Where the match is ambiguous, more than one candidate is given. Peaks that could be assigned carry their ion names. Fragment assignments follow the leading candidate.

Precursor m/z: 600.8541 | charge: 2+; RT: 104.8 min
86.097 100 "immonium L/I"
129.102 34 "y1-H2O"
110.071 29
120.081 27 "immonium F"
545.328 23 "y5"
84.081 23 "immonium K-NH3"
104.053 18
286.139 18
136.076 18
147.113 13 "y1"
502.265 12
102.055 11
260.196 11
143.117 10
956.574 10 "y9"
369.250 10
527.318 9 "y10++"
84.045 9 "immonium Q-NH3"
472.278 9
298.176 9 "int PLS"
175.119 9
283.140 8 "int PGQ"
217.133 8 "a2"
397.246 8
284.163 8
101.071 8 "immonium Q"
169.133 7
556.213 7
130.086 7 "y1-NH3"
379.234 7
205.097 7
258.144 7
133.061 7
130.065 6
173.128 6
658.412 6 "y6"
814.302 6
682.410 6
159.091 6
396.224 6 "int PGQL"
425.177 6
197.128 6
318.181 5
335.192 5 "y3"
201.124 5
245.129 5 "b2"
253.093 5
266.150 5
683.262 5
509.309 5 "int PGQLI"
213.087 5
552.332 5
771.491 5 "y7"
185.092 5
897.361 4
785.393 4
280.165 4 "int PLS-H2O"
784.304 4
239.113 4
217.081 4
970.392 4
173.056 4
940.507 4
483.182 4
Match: FPGQLIPLSTK - almost certain, 99%
Mods: none
Theoretical neutral mass: 1199.6914 Da
Bond coverage: 7 of 10
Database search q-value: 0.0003
Neutral mass: 1199.694 Da
Stretches of unproven order: G3-Q4, P7-L8, S9-T10

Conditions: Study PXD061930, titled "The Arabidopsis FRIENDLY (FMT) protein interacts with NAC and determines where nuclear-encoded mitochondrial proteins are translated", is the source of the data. The sample was taken from Arabidopsis thaliana. The sample: material: seedlings; time: 8 days growth, 6 h biotin labelling; medium: liquid medium; extract: streptavidin-purified biotinylated proteins, on-bead trypsin digest. The protein sample was treated with trypsin for digestion. MS used: Q Exactive Plus.